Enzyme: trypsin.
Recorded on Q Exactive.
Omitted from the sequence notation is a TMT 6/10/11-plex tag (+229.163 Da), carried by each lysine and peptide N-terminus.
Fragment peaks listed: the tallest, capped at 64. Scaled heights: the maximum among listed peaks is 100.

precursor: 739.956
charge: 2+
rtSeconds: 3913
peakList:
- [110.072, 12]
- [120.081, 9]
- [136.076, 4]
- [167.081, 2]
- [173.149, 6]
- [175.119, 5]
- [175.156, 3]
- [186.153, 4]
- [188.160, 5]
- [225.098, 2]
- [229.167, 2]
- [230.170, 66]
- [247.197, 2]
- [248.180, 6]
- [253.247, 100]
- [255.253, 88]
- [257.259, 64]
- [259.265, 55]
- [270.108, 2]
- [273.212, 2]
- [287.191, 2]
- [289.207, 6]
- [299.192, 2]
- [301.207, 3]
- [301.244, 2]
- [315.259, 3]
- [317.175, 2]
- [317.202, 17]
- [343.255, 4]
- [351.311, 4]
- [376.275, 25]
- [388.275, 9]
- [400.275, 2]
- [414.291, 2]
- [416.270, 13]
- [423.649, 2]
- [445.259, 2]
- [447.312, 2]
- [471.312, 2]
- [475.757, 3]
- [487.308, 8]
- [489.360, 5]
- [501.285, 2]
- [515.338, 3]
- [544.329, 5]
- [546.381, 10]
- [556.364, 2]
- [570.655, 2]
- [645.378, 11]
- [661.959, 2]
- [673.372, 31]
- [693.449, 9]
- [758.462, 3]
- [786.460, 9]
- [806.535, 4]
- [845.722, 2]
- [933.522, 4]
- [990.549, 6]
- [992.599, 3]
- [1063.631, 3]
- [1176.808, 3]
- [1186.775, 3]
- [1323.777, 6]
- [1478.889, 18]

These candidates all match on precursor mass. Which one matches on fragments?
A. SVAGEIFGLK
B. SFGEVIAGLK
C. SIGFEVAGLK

Choice A, SVAGEIFGLK. Totals of matched b and y ions: 15 for A, 6 for B and 8 for C.

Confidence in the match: 99%
Marked peaks: {"tag ion": 230.170, "b5": 673.372, "y1": 376.275, "precursor": 1478.889, "b1": 317.202, "b2": 416.270, "a5": 645.378, "y3": 546.381, "F immonium": 120.081, "y4": 693.449, "b6": 786.460, "a2": 388.275, "b3": 487.308, "a1": 289.207, "b8": 990.549, "b4": 544.329, "y2": 489.360, "y5": 806.535, "b7": 933.522, "a6": 758.462, "y7": 992.599, "y8": 1063.631}